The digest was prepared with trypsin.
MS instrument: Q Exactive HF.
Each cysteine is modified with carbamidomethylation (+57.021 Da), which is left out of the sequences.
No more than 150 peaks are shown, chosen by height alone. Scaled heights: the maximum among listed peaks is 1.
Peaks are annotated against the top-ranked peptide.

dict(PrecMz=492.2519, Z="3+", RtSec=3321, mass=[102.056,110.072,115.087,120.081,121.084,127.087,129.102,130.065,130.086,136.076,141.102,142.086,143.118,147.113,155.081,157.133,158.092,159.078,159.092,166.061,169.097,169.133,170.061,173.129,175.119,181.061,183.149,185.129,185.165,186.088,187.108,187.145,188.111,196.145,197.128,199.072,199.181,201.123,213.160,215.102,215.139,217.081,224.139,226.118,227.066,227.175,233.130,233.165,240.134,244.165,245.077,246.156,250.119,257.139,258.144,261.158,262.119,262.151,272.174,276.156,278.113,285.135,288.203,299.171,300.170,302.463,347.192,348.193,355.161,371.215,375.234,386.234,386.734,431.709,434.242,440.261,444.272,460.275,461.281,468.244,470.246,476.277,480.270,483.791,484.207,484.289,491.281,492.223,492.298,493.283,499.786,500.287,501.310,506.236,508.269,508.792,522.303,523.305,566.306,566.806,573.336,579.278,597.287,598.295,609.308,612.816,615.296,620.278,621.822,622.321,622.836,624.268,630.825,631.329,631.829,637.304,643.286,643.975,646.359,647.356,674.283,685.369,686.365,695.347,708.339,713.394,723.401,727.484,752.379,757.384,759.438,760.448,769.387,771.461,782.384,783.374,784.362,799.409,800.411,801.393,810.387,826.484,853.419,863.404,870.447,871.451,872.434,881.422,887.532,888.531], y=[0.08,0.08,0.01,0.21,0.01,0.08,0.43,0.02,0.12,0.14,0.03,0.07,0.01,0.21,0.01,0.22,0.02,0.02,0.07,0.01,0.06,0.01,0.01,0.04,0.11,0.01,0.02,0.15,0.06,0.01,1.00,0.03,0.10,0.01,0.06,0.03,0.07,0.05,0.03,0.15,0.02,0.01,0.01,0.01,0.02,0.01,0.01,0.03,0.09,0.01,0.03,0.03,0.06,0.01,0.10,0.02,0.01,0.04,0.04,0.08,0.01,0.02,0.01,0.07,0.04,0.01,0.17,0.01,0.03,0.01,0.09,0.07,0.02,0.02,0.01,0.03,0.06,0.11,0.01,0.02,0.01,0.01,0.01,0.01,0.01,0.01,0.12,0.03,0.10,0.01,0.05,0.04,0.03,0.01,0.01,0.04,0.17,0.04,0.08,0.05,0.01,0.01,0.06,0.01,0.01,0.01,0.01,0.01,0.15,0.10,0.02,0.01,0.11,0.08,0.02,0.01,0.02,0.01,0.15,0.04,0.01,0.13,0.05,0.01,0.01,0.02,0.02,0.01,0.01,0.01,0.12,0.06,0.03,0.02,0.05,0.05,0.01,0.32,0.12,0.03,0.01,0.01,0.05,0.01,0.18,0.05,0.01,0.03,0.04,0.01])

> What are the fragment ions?
102.056 immonium E
129.102 y1-H2O
130.086 y1-NH3
147.113 y1
159.092 immonium W
187.108 a2
188.111 a2 isotope
215.102 b2
258.144 y2-H2O
276.156 y2
347.192 y3
348.193 y3 isotope
371.215 y6-H2O++
444.272 y7++
460.275 y4
461.281 y4 isotope
484.289 internal LWIA
499.786 y8-H2O++
500.287 y8-H2O++ isotope
508.792 y8++
566.306 y9++
566.806 y9++ isotope
621.822 y10-H2O++
622.321 y10-H2O++ isotope
630.825 y10++
631.329 y10++ isotope
631.829 y10++ 2nd isotope
646.359 y5
647.356 y5 isotope
759.438 y6
760.448 y6 isotope
887.532 y7
888.531 y7 isotope

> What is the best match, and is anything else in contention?
DVEDEKLWIAEK
Confidence: 99%

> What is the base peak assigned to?
Ion a2 is the peak at m/z 187.108: the first 2 residues (DV), charge 1+, minus CO.

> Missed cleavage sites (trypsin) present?
Number missed: 1, directly after K6.

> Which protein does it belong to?
Spectrin beta chain (A0A7M7QIP2), residues 1493 to 1504 (shared; other genes: 8).